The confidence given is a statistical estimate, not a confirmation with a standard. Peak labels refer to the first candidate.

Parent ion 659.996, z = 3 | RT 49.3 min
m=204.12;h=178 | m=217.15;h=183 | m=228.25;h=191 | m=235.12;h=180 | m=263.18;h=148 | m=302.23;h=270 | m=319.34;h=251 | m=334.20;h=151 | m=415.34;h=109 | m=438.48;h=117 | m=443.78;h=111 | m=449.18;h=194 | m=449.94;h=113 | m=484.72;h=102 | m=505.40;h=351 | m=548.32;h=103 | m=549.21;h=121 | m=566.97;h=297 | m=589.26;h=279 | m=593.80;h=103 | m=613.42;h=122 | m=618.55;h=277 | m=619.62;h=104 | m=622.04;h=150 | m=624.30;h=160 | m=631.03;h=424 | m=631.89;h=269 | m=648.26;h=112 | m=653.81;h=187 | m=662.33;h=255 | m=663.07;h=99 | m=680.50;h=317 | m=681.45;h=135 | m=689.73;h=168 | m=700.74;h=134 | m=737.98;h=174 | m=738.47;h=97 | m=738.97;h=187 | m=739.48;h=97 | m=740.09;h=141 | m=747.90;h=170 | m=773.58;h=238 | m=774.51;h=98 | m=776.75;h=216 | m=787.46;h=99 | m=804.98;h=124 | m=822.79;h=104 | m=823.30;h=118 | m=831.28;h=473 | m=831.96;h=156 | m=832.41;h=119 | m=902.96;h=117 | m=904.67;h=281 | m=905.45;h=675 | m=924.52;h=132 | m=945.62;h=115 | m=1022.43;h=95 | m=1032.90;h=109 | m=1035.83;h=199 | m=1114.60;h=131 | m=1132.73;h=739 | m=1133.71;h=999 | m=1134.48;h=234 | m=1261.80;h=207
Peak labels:
y3: 319.34
y5: 505.40
y6: 618.55
y12: 1132.73
y12++: 566.97
y13++: 631.03
y14++: 680.50
y16++: 773.58
y17++: 831.28
y18++: 904.67
y6 13C: 619.62
Plausible peptides:
1. GIFDADVKPSGDSALSVDGK 99%
Elemental formula: C85H136N22O32
Calculated mass: 1976.9691 Da
Share of listed intensity explained: 29%
Cleavages seen: 9 of 19
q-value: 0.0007
Termini: one end was not made by the enzyme
Order taken from the database: G1-I2, A5-D6, P9-A14, S16-V17, D18-K20

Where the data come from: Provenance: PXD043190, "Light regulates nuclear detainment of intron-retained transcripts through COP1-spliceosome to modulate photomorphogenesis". The biological material was derived from Arabidopsis thaliana. Sample details: genotype: DCS4 overexpression (Flag tag); treatment: immunoprecipitation bait DCS4 (Flag tag). Digest: trypsin. Spectra from Orbitrap Fusion, fragmentation method HCD. Low-resolution MS/MS; allow 0.5 m/z on fragment masses.